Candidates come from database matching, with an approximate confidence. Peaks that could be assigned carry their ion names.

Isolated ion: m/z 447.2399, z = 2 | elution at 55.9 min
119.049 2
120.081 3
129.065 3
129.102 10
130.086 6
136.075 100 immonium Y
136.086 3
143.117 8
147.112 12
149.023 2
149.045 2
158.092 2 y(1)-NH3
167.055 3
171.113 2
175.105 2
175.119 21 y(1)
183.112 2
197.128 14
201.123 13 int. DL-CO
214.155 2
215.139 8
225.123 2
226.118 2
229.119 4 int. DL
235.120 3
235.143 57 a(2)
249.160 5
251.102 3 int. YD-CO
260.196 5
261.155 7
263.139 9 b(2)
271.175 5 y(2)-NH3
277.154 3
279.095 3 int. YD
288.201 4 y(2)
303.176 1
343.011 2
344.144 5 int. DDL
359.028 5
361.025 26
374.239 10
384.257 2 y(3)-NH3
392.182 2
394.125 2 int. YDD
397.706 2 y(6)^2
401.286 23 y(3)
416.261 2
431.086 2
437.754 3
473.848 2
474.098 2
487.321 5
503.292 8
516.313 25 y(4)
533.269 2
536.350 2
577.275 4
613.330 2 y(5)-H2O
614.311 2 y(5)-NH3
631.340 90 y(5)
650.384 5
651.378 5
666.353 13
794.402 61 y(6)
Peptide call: VYDDLLR
Est. probability: 0.99
Formula: C40H64N10O13
Matched intensity: 68%
From protein: ABC transporter domain-containing protein (AXG93_531s1170, A0A176VP08)
Location: 393-399
Observed mass: 892.465 Da

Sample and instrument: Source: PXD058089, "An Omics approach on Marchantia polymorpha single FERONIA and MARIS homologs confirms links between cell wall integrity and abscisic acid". Sample source (organism): Marchantia polymorpha. Sample details: run type: fraction series; material: thallus with rhizoids; pooled conditions: Tak-1, Tak-2, Mpfer-1, Mpmri-1; extract: strong cation exchange fractionation; fraction: SCX fraction 6. Cleaved with trypsin. Acquisition: HCD on Q Exactive Plus.